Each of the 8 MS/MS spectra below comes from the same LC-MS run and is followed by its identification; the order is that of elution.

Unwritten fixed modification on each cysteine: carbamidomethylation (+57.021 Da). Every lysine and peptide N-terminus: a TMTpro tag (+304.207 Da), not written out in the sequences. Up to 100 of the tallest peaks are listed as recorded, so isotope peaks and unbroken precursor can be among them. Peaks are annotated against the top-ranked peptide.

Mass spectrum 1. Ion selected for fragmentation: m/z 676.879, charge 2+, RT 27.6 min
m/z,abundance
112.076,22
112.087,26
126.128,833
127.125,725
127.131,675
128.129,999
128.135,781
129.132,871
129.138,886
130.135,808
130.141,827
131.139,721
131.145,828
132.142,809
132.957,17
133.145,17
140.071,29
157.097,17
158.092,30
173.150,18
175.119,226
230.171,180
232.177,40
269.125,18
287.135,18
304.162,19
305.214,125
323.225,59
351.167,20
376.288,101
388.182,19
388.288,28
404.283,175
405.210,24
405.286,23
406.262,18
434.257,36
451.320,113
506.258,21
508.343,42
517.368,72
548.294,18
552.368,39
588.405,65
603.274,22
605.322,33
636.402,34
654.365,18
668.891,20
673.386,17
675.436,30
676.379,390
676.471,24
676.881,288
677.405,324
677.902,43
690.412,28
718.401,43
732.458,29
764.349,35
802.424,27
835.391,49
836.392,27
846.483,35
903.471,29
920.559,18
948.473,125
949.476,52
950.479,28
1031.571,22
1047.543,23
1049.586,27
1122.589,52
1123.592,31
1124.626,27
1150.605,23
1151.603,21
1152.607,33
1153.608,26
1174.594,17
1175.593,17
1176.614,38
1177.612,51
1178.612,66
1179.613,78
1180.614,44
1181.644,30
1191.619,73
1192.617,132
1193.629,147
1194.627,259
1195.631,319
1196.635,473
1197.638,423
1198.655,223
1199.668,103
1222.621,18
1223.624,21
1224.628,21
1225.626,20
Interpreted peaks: y1 +R at 175.119; y2 +E at 304.162; y3 +T at 405.210; y4 +T at 506.258; y7 +SGN at 764.349; y8 +A at 835.391; y9 +L at 948.473; b1 +V at 404.283; b2 +L at 517.368; b3 +A at 588.405; b5 +SG at 732.458; y1-NH3 at 158.092; y2-NH3 at 287.135; y3-NH3 at 388.182; y5-NH3 at 603.274; b8-NH3 at 1031.571; a1 at 376.288; parent²⁺ at 676.379; imm R-NH3 at 112.087; cleaved tag at 305.214; reporter at 126.128; reporter at 127.125; reporter at 127.131; reporter at 128.129; reporter at 128.135; reporter at 129.132; reporter at 129.138; reporter at 130.135; reporter at 130.141; reporter at 131.139; reporter at 131.145; reporter at 132.142; reporter at 133.145; b1 M+1 at 405.286; parent²⁺ M+1 at 676.881; y8 M+1 at 836.392; y9 M+1 at 949.476; y9 M+2 at 950.479
Top hit: VLASGNTTER with an M+1 precursor [almost certain]
PTMs: only the fixed ones
Theoretical neutral mass: 1350.7428 Da
Bonds covered: 8 of 9

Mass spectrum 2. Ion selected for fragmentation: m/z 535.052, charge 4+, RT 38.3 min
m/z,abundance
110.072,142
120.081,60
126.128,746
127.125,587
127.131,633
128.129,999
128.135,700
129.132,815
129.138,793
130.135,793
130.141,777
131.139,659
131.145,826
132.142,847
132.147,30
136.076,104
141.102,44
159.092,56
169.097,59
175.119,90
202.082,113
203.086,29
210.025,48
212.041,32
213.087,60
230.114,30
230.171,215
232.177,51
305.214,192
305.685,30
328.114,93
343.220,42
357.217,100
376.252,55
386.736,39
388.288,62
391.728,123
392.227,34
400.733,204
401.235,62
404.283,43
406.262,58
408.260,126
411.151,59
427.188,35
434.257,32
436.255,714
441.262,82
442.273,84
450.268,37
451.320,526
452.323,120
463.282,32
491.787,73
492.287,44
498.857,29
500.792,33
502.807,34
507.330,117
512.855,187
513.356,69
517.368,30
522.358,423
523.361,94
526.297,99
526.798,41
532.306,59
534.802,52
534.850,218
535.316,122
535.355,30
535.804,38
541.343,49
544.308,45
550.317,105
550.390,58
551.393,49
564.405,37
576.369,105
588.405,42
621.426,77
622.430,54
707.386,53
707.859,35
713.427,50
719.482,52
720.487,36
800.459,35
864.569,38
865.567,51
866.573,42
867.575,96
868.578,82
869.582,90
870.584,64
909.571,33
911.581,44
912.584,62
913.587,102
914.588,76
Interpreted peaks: y1 +K at 451.320; y2 +A at 522.358; y3 +V at 621.426; b1 +T at 406.262; b3 +IG at 576.369; b4 +H at 713.427; b4²⁺ at 357.217; b5 +S at 800.459; b5²⁺ at 400.733; b6²⁺ +V at 450.268; b7²⁺ +T at 500.792; b8²⁺ +S at 544.308; b11²⁺ +PDD at 707.859; b5-H2O²⁺ at 391.728; b6-H2O²⁺ at 441.262; b7-H2O²⁺ at 491.787; parent⁴⁺ at 534.802; internal PDD at 328.114; imm H at 110.072; cleaved tag at 305.214; reporter at 126.128; reporter at 127.125; reporter at 127.131; reporter at 128.129; reporter at 128.135; reporter at 129.132; reporter at 129.138; reporter at 130.135; reporter at 130.141; reporter at 131.139; reporter at 131.145; reporter at 132.142; reporter at 132.147; b5-H2O²⁺ M+1 at 392.227; b5²⁺ M+1 at 401.235; y1 M+1 at 452.323; b7-H2O²⁺ M+1 at 492.287; y2 M+1 at 523.361; y3 M+1 at 622.430
Top hit: TIGHSVTSPDDTVAK with an M+1 precursor [almost certain]
PTMs: only the fixed ones
Theoretical neutral mass: 2135.1719 Da
Bonds covered: 11 of 14

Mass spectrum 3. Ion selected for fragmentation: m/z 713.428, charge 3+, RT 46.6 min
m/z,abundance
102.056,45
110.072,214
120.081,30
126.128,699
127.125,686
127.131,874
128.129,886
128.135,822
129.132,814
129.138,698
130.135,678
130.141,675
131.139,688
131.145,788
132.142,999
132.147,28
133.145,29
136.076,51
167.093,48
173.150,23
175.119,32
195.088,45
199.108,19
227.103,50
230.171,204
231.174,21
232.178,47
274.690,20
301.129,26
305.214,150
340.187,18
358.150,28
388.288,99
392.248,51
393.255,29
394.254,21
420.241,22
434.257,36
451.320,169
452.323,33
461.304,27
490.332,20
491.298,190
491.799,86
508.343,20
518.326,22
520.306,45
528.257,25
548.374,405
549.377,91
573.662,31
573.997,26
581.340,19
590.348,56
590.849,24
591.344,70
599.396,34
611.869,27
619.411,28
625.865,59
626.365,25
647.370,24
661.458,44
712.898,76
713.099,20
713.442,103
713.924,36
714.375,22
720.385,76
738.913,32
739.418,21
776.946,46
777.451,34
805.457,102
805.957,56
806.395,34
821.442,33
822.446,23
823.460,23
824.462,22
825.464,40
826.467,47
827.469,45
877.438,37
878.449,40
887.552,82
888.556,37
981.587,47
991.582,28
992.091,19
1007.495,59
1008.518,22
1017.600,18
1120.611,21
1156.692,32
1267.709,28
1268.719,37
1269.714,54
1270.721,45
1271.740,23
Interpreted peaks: y1 +K at 451.320; y2 +P at 548.374; y2²⁺ at 274.690; y3 +L at 661.458; y5 +PE at 887.552; y8 +PTA at 1156.692; b1 +E at 434.257; b3 +KD at 981.587; b3²⁺ at 491.298; b5²⁺ +PT at 590.348; b6²⁺ +A at 625.865; b8²⁺ +PE at 738.913; b5-H2O²⁺ at 581.340; parent³⁺ at 713.099; internal PEL at 340.187; imm E at 102.056; cleaved tag at 305.214; reporter at 126.128; reporter at 127.125; reporter at 127.131; reporter at 128.129; reporter at 128.135; reporter at 129.132; reporter at 129.138; reporter at 130.135; reporter at 130.141; reporter at 131.139; reporter at 131.145; reporter at 132.142; reporter at 132.147; reporter at 133.145; y1 M+1 at 452.323; b3²⁺ M+1 at 491.799; y2 M+1 at 549.377; b5²⁺ M+1 at 590.849; b6²⁺ M+1 at 626.365; b8²⁺ M+1 at 739.418; y5 M+1 at 888.556
Top hit: EKDPTAPELPK with an M+1 precursor [almost certain]
PTMs: only the fixed ones
Theoretical neutral mass: 2136.2612 Da
Bonds covered: 7 of 10

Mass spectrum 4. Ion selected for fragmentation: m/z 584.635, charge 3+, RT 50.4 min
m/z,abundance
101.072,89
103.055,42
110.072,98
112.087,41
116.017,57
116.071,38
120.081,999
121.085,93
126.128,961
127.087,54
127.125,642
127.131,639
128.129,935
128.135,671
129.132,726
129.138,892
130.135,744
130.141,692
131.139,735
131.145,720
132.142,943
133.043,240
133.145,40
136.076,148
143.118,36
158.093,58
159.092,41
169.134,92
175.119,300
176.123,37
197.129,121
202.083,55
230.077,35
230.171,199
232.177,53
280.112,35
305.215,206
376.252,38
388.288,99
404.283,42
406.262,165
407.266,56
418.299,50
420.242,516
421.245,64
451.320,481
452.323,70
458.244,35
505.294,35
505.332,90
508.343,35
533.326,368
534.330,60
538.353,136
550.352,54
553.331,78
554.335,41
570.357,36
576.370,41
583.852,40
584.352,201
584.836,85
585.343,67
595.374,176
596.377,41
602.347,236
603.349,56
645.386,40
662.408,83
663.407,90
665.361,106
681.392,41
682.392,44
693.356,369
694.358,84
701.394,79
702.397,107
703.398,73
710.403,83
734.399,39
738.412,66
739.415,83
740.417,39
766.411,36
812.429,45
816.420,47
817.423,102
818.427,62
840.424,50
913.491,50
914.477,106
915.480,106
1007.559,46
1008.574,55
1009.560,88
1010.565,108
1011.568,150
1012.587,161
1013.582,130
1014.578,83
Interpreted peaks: y1 +K at 451.320; y2 +S at 538.353; y3 +G at 595.374; y4 +D at 710.403; b1 +D at 420.242; b2 +I at 533.326; b3 +C at 693.356; b4 +F at 840.424; a2 at 505.332; a3 at 665.361; a4 at 812.429; imm F at 120.081; imm C(cam) at 133.043; cleaved tag at 305.215; reporter at 126.128; reporter at 127.125; reporter at 127.131; reporter at 128.129; reporter at 128.135; reporter at 129.132; reporter at 129.138; reporter at 130.135; reporter at 130.141; reporter at 131.139; reporter at 131.145; reporter at 132.142; reporter at 133.145; imm F M+1 at 121.085; b1 M+1 at 421.245; y1 M+1 at 452.323; b2 M+1 at 534.330; y3 M+1 at 596.377; b3 M+1 at 694.358
Top hit: DICFSNDGSK with an M+1 precursor [almost certain]
PTMs: only the fixed ones
Theoretical neutral mass: 1749.8853 Da
Bonds covered: 8 of 9

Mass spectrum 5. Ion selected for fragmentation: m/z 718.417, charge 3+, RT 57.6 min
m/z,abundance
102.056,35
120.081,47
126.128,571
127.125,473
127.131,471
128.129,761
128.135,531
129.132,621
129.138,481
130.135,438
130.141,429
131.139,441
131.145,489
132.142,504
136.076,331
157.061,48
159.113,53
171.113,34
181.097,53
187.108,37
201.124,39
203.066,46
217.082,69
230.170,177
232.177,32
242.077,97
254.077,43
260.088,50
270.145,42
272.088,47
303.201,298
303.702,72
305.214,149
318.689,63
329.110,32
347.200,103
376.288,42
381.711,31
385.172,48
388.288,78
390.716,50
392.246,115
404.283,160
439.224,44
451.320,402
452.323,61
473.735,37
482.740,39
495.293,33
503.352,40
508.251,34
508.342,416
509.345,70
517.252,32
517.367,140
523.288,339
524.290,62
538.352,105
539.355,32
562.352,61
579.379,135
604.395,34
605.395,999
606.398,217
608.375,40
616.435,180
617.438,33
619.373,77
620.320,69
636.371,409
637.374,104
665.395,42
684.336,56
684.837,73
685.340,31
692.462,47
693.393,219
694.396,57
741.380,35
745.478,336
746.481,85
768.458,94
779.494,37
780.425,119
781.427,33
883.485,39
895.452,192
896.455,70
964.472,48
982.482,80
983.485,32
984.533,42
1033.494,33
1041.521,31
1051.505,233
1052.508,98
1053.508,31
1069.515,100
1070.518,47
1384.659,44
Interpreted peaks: y1 +K at 451.320; y2 +Q at 579.379; y3 +L at 692.462; y4 +S at 779.494; b1 +V at 404.283; b2 +I at 517.367; b3 +V at 616.435; b4 +E at 745.478; y2-NH3 at 562.352; a1 at 376.288; imm E at 102.056; cleaved tag at 305.214; reporter at 126.128; reporter at 127.125; reporter at 127.131; reporter at 128.129; reporter at 128.135; reporter at 129.132; reporter at 129.138; reporter at 130.135; reporter at 130.141; reporter at 131.139; reporter at 131.145; reporter at 132.142; y1 M+1 at 452.323; b3 M+1 at 617.438; b4 M+1 at 746.481
Top hit: VIVEPTAN[+0.9840]GTSSLQK [highly likely]
PTMs: deamidation on N8
Theoretical neutral mass: 2152.2236 Da
Bonds covered: 8 of 14

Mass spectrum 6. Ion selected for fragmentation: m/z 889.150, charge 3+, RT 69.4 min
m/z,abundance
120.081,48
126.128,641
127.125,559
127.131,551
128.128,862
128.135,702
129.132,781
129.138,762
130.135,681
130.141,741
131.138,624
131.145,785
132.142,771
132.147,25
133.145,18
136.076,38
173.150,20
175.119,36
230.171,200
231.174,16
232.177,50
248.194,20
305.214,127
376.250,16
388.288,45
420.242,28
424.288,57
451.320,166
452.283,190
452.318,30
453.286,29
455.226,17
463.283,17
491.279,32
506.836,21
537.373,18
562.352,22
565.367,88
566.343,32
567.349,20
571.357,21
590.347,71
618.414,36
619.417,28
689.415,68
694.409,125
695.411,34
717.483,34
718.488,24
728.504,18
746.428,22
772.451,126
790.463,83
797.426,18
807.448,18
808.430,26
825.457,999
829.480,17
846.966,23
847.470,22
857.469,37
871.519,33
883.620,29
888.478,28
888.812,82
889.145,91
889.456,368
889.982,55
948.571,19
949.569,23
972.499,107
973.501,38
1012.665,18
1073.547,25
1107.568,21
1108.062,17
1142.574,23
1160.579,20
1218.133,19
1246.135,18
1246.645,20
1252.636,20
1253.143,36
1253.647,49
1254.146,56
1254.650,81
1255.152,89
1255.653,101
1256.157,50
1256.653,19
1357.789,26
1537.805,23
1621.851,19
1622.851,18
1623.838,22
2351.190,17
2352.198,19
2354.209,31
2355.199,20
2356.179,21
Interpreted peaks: y1 +K at 451.320; y2 +K at 883.620; y3 +E at 1012.665; y3²⁺ at 506.836; y4²⁺ +E at 571.357; y6 +SE at 1357.789; y9²⁺ +TSF at 846.966; b1 +F at 452.283; b2 +I at 565.367; b3 +E at 694.409; b4 +Y at 857.469; b5 +D at 972.499; b6 +T at 1073.547; b7 +S at 1160.579; b13²⁺ at 1107.568; y4-H2O²⁺ at 562.352; b7-H2O at 1142.574; a1 at 424.288; a2 at 537.373; a4 at 829.480; parent³⁺ at 888.812; imm F at 120.081; imm Y at 136.076; cleaved tag at 305.214; reporter at 126.128; reporter at 127.125; reporter at 127.131; reporter at 128.128; reporter at 128.135; reporter at 129.132; reporter at 129.138; reporter at 130.135; reporter at 130.141; reporter at 131.138; reporter at 131.145; reporter at 132.142; reporter at 132.147; reporter at 133.145; b1 M+1 at 453.286; b3 M+1 at 695.411; y9²⁺ M+1 at 847.470; parent³⁺ M+1 at 889.145; b5 M+1 at 973.501; b13²⁺ M+1 at 1108.062
Top hit: FIEYDTSFSEEEKK with an M+1 precursor [almost certain]
PTMs: only the fixed ones
Theoretical neutral mass: 2663.4152 Da
Bonds covered: 12 of 13

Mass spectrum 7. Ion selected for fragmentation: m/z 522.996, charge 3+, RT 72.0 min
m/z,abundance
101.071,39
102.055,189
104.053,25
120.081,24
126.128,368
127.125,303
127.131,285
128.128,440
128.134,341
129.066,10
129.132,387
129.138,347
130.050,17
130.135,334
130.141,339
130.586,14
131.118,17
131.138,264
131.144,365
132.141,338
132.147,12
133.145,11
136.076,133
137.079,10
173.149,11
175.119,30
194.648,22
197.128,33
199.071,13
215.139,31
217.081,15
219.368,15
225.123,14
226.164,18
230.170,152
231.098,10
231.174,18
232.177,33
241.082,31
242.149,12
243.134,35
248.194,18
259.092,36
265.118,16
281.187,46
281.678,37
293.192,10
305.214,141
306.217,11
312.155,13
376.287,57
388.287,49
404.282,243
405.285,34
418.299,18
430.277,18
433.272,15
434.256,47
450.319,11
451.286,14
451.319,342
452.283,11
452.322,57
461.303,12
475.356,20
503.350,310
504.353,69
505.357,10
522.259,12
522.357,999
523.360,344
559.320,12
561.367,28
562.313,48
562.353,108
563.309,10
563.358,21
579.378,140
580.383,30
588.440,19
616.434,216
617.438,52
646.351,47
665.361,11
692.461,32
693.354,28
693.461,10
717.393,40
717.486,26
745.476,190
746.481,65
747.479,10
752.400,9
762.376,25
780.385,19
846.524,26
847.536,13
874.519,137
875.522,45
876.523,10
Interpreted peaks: y1 +K at 451.319; y1²⁺ at 226.164; y2 +Q at 579.378; y3 +L at 692.461; b1 +V at 404.282; b2 +V at 503.350; b3 +L at 616.434; b4 +E at 745.476; b5 +E at 874.519; y2-H2O at 561.367; y2-NH3 at 562.353; y2-NH3²⁺ at 281.678; a1 at 376.287; a2 at 475.356; a3 at 588.440; a4 at 717.486; a5 at 846.524; internal LE-CO at 215.139; internal LE-H2O at 225.123; internal EE-CO at 231.098; internal EE-H2O at 241.082; internal LQ at 242.149; internal LE at 243.134; internal EE at 259.092; imm Q at 101.071; imm E at 102.055; cleaved tag at 305.214; reporter at 126.128; reporter at 127.125; reporter at 127.131; reporter at 128.128; reporter at 128.134; reporter at 129.132; reporter at 129.138; reporter at 130.135; reporter at 130.141; reporter at 131.138; reporter at 131.144; reporter at 132.141; reporter at 132.147; reporter at 133.145; cleaved tag M+1 at 306.217; b1 M+1 at 405.285; y1 M+1 at 452.322; b2 M+1 at 504.353; b2 M+2 at 505.357; y2-NH3 M+1 at 563.358; y2 M+1 at 580.383; b3 M+1 at 617.438; y3 M+1 at 693.461; b4 M+1 at 746.481; b4 M+2 at 747.479; b5 M+1 at 875.522; b5 M+2 at 876.523
Top hit: VVLEELQK with an M+1 precursor [almost certain]
PTMs: only the fixed ones
Theoretical neutral mass: 1564.9685 Da
Bonds covered: 7 of 7

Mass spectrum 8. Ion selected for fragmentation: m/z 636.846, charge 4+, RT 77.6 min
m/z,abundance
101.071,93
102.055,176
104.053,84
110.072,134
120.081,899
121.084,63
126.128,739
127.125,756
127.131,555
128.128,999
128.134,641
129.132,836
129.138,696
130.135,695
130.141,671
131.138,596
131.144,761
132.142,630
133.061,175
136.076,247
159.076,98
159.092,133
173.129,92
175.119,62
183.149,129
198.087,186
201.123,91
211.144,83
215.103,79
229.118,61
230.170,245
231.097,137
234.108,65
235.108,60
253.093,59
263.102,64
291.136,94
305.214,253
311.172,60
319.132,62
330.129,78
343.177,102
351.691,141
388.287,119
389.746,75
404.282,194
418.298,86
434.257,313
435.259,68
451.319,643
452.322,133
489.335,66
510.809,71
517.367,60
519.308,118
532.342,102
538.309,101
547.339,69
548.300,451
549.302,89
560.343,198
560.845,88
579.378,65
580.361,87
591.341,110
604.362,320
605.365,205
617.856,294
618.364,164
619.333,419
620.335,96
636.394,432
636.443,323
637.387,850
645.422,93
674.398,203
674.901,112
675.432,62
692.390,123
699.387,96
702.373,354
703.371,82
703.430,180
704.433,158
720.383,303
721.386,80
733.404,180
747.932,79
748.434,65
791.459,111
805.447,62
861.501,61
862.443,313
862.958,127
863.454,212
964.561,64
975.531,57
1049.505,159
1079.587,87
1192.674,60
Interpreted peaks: y1 +K at 451.319; y4²⁺ +GNR at 389.746; y6²⁺ +IE at 510.809; y7²⁺ +V at 560.343; y8²⁺ +D at 617.856; y9²⁺ +I at 674.398; y10²⁺ +F at 747.932; y11²⁺ +D at 805.447; y12²⁺ +D at 862.958; b1 +E at 434.257; b2 +N at 548.300; b3 +A at 619.333; b4 +T at 720.383; b7 +VDD at 1049.505; b4-H2O at 702.373; a3 at 591.341; a4 at 692.390; internal VDD at 330.129; imm E at 102.055; imm F at 120.081; cleaved tag at 305.214; reporter at 126.128; reporter at 127.125; reporter at 127.131; reporter at 128.128; reporter at 128.134; reporter at 129.132; reporter at 129.138; reporter at 130.135; reporter at 130.141; reporter at 131.138; reporter at 131.144; reporter at 132.142; imm F M+1 at 121.084; b1 M+1 at 435.259; y1 M+1 at 452.322; b2 M+1 at 549.302; y7²⁺ M+1 at 560.845; y8²⁺ M+1 at 618.364; b3 M+1 at 620.335; y9²⁺ M+1 at 674.901; b4-H2O M+1 at 703.371; b4 M+1 at 721.386; y10²⁺ M+1 at 748.434; y12²⁺ M+1 at 863.454
Top hit: ENATVDDFIDVIEGNRK with an M+1 precursor [almost certain]
PTMs: only the fixed ones
Theoretical neutral mass: 2542.3524 Da
Bonds covered: 13 of 16

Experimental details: Species sampled: Arabidopsis thaliana. Sample details: material: seedlings; medium: MS solid medium. Digestion was done with trypsin. Precursors were fragmented using HCD; instrument: Q Exactive HF.